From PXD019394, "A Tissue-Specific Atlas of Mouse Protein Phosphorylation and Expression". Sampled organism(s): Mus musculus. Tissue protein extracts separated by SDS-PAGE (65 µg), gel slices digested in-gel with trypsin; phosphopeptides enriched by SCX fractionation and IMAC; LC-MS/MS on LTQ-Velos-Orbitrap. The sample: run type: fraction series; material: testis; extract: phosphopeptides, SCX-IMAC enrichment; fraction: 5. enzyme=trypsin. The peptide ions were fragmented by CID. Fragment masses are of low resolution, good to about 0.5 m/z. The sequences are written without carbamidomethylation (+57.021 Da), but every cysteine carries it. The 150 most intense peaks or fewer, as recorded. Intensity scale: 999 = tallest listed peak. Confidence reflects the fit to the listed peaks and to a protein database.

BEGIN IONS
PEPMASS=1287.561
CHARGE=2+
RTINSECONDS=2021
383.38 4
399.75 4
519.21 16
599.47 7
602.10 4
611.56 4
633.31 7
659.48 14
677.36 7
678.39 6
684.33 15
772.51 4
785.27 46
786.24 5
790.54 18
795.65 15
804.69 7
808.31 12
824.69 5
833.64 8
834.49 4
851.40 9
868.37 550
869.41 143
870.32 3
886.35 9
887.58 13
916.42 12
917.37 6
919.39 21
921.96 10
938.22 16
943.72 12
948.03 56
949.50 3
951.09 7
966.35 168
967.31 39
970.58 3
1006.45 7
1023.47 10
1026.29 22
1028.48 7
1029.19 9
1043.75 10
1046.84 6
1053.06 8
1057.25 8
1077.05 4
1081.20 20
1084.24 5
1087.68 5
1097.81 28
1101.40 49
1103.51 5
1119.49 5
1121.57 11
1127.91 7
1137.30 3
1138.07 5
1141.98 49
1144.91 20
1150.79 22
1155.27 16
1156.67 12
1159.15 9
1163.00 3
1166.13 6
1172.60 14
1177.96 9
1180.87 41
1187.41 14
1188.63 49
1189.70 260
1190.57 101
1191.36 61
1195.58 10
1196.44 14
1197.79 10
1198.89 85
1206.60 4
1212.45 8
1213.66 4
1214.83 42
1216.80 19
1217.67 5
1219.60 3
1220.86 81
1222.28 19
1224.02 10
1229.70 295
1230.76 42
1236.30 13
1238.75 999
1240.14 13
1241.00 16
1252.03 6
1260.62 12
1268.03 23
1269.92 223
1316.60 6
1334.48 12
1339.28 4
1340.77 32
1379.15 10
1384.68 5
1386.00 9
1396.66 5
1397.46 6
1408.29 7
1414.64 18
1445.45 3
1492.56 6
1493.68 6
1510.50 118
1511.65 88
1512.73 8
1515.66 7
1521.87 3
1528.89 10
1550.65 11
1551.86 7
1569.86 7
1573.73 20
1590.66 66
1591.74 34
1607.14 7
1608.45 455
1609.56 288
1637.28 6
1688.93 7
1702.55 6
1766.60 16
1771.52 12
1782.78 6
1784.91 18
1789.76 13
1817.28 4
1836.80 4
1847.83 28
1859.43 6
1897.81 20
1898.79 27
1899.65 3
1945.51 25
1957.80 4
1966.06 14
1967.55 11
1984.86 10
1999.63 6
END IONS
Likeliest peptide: IATQSQRT[Phospho]PPGS[Phospho]PSSELSAEDQK, probability 0.90
Theoretical neutral mass: 2573.1048 Da; Matched intensity: 54%; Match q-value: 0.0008; From protein: Spindle and centriole-associated protein 1 (Spice1, Q8C804)
Peak identities: 1238.75: precursor-H3PO4++, 868.37: b8-H3PO4+, 1608.45: y15+, 1609.56: y15+ isotope, 966.35: b8+, 869.41: b8-H3PO4+ isotope, 1510.50: y15-H3PO4+, 1590.66: y15-H2O+, 1101.40: b21-H3PO4++, 785.27: b7+, 967.31: b8+ isotope, 1591.74: y15-H2O+ isotope, 1847.83: y17-H3PO4+, 1945.51: y17+, 919.39: y8+, 1144.91: y20++, 786.24: b7+ isotope